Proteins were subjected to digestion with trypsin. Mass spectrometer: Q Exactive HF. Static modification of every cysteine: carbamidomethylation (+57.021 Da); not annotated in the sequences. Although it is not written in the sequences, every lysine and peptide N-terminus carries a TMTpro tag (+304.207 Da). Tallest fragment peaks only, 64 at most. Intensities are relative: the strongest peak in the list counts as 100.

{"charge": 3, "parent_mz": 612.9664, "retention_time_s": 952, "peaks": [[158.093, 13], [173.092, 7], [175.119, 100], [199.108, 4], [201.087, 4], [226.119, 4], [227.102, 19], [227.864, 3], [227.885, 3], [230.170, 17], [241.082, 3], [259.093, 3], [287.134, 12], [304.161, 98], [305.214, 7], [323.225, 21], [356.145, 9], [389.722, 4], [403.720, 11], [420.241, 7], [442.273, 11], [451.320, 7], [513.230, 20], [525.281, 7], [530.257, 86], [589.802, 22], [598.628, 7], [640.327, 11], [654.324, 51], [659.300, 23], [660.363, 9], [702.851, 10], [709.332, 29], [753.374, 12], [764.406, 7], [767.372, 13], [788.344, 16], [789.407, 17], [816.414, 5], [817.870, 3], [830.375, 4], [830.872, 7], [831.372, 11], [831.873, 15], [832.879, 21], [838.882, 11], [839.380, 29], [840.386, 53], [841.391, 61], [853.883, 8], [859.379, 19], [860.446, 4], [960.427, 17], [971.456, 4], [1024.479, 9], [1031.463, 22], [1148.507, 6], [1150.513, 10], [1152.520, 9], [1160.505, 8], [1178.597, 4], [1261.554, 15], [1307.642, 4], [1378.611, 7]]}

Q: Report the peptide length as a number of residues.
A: It has 13 residues.

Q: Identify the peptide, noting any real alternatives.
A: DRTEATAEEPEER - 0.99

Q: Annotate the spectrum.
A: 158.093 is y1-NH3 | 173.092 is int(AT) | 175.119 is y1 | 199.108 is int(EP-CO) | 201.087 is int(EA) | 227.102 is int(EP) | 241.082 is int(EE-H2O) | 259.093 is int(EE) | 287.134 is y2-NH3 | 304.161 is y2 | 305.214 is whole tag | 356.145 is int(EEP) | 403.720 is b4++ | 420.241 is b1 | 513.230 is y4-NH3 | 525.281 is b7++ | 530.257 is y4 | 589.802 is b8++ | 654.324 is b9++ | 659.300 is y5 | 660.363 is b3-NH3 | 702.851 is b10++ | 709.332 is y12++ | 767.372 is b11++ | 788.344 is y6 | 789.407 is b4-NH3 | 859.379 is y7 | 860.446 is b5-NH3 | 960.427 is y8 | 1031.463 is y9 | 1160.505 is y10 | 1178.597 is b8 | 1261.554 is y11 | 1307.642 is b9

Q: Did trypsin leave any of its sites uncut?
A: The number of missed sites is 1: after R2.